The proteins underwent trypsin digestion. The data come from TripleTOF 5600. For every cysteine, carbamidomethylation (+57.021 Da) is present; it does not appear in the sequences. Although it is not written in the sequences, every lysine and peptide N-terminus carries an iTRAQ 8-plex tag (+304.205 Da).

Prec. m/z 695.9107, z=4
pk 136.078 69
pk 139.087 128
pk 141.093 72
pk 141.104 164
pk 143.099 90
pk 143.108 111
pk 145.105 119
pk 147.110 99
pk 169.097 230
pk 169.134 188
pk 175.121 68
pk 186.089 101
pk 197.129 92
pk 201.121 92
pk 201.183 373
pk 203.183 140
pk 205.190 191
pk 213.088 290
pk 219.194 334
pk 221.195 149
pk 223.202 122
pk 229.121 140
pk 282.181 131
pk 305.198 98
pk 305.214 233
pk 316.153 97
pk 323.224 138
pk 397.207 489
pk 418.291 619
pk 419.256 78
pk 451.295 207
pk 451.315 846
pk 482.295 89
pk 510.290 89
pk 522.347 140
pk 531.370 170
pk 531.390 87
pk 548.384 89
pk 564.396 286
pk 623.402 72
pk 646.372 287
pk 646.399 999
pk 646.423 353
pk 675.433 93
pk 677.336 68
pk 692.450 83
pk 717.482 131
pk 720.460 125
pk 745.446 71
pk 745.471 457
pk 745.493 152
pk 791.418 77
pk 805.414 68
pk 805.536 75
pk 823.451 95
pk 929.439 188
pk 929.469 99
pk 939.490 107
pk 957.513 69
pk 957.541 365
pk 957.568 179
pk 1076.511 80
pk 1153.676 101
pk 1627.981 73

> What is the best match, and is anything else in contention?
{"LIDVPDPVPALDLGQQLQLK": 0.99}

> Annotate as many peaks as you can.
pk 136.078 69 ?
pk 139.087 128 ?
pk 141.093 72 ?
pk 141.104 164 ?
pk 143.099 90 ?
pk 143.108 111 ?
pk 145.105 119 ?
pk 147.110 99 ?
pk 169.097 230 ?
pk 169.134 188 ?
pk 175.121 68 ?
pk 186.089 101 ?
pk 197.129 92 ?
pk 201.121 92 ?
pk 201.183 373 ?
pk 203.183 140 ?
pk 205.190 191 ?
pk 213.088 290 ?
pk 219.194 334 ?
pk 221.195 149 ?
pk 223.202 122 ?
pk 229.121 140 ?
pk 282.181 131 internal PAL
pk 305.198 98 ?
pk 305.214 233 ?
pk 316.153 97 ?
pk 323.224 138 ?
pk 397.207 489 internal PALD
pk 418.291 619 b1
pk 419.256 78 ?
pk 451.295 207 ?
pk 451.315 846 y1
pk 482.295 89 ?
pk 510.290 89 internal PALDL
pk 522.347 140 ?
pk 531.370 170 ?
pk 531.390 87 b2
pk 548.384 89 ?
pk 564.396 286 y2
pk 623.402 72 ?
pk 646.372 287 ?
pk 646.399 999 b3
pk 646.423 353 ?
pk 675.433 93 y3-NH3
pk 677.336 68 ?
pk 692.450 83 y3
pk 717.482 131 ?
pk 720.460 125 ?
pk 745.446 71 ?
pk 745.471 457 b4
pk 745.493 152 ?
pk 791.418 77 ?
pk 805.414 68 ?
pk 805.536 75 y4
pk 823.451 95 ?
pk 929.439 188 ?
pk 929.469 99 ?
pk 939.490 107 ?
pk 957.513 69 ?
pk 957.541 365 ?
pk 957.568 179 b6
pk 1076.511 80 ?
pk 1153.676 101 b8
pk 1627.981 73 y12

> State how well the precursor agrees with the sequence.
Compared with the calculated m/z (695.9150), the error amounts to -6.2 ppm.

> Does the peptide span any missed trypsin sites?
It has none.

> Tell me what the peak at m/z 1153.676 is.
The signal at m/z 1153.676 corresponds to b8, namely the first 8 residues (LIDVPDPV), charge 1+.